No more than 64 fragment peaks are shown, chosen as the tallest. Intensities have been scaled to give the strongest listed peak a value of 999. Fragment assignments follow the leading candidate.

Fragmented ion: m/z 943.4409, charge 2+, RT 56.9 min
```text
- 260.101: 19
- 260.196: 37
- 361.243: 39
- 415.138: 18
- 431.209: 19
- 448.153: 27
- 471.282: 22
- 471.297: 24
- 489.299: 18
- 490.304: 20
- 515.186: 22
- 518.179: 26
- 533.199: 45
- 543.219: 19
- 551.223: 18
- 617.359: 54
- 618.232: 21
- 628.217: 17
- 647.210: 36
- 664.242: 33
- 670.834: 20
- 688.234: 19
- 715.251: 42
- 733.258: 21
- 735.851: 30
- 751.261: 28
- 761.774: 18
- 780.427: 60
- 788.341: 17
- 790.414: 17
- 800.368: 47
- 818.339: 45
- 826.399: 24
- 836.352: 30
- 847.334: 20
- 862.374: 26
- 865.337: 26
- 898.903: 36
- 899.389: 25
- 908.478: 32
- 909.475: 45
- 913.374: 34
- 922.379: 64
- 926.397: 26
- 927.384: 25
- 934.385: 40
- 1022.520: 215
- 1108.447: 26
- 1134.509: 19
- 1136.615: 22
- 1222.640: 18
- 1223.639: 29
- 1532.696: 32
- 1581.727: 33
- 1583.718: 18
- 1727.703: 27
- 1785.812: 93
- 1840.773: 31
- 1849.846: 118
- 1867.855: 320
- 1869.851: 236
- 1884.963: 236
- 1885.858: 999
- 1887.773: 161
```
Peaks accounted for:
260.196 y2
361.243 y3
471.297 y4-H2O
489.299 y4
617.359 y5
647.210 b5-NH3
664.242 b5
733.258 b6-H2O
751.261 b6
780.427 y6
847.334 b7-NH3
908.478 y7
1022.520 y8
1222.640 y10
1581.727 y13-NH3
1885.858 p
Candidate peptides:
1. TWNDM[+15.9949]SINQYQQTLK [95%]
Molecular formula: C81H124N22O28S
Precursor mass error: -0.2 ppm
Share of listed intensity explained: 42%
Bonds covered: 9 of 14
Observed mass: 1884.867 Da
Order taken from the database: T1-M5, L14-K15

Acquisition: The protein sample was treated with trypsin for digestion. The instrument was timsTOF Pro.